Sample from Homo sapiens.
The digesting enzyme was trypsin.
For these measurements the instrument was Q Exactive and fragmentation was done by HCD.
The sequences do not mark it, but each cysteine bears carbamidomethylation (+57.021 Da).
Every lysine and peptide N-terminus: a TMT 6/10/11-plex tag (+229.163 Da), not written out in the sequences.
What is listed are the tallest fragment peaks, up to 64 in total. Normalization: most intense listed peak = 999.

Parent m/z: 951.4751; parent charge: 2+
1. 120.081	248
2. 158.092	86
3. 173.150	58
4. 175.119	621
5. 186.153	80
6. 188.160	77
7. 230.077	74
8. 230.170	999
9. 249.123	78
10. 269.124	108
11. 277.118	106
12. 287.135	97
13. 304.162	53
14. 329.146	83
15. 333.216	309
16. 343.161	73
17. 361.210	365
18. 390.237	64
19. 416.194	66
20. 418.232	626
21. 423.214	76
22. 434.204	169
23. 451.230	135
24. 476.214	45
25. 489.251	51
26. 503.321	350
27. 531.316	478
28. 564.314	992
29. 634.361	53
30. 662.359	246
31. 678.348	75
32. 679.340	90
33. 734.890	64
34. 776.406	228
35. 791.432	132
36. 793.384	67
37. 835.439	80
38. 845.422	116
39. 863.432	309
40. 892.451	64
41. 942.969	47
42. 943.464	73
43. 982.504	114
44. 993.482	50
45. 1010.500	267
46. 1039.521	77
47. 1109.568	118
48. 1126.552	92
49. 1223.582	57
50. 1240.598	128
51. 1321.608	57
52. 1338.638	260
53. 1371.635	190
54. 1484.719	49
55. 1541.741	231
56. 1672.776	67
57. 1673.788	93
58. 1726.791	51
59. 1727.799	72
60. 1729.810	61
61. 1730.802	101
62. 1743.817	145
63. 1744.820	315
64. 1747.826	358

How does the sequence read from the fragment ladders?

Precursor m/z = 951.4751, charge = 2+, neutral mass = 1900.936 Da.

y series, read from the C-terminus, starting from water plus a proton (19.018):
y1 175.119: +156.101 = R
y2 304.162: +129.043 = E
y3 451.230: +147.068 = F
y4 564.314: +113.084 = L/I
y5 679.340: +115.026 = D
y6 793.384: +114.044 = N
y7 892.451: +99.067 = V
y8 1039.521: +147.070 = F
y9 1126.552: +87.031 = S
y10 1240.598: +114.046 = N
y11 1371.635: +131.037 = M
y12 1484.719: +113.084 = L/I
y13 1541.741: +57.022 = G
Going from the last y ion to the whole peptide (MH+): 360.20 = M with the terminal +229.16

b ions: N-terminus first, starting mass one proton (1.007):
b1 361.210: +360.203 = M with the terminal +229.16
b2 418.232: +57.022 = G
b3 531.316: +113.084 = L/I
b4 662.359: +131.043 = M
b5 776.406: +114.047 = N
b6 863.432: +87.026 = S
b7 1010.500: +147.068 = F
b8 1109.568: +99.068 = V
b10 1338.638: +229.070 = possibly D + N

Record: peptide MGIMNSFVNDIFER, matched; mass 1900.938 Da, calculated. The ladders do not distinguish L from I.

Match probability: 99%
Annotation: {"immonium F": 120.081, "y1-NH3": 158.092, "y1": 175.119, "internal ND": 230.077, "intact tag": 230.170, "internal FE-CO": 249.123, "internal FE": 277.118, "y2-NH3": 287.135, "y2": 304.162, "internal VND": 329.146, "a1": 333.216, "internal NDI": 343.161, "b1": 361.210, "a2": 390.237, "internal GIMN": 416.194, "b2": 418.232, "y3-NH3": 434.204, "y3": 451.230, "internal FVND": 476.214, "a3": 503.321, "b3": 531.316, "y4": 564.314, "a4": 634.361, "b4": 662.359, "y5": 679.340, "b5": 776.406, "y6": 793.384, "a6": 835.439, "b6-H2O": 845.422, "b6": 863.432, "y7": 892.451, "precursor-NH3(2+)": 942.969, "precursor-NH3(2+) iso1": 943.464, "a7": 982.504, "b7-NH3": 993.482, "b7": 1010.500, "y8": 1039.521, "b8": 1109.568, "y9": 1126.552, "y10": 1240.598, "b10-NH3": 1321.608, "b10": 1338.638, "y11": 1371.635, "y12": 1484.719, "y13": 1541.741}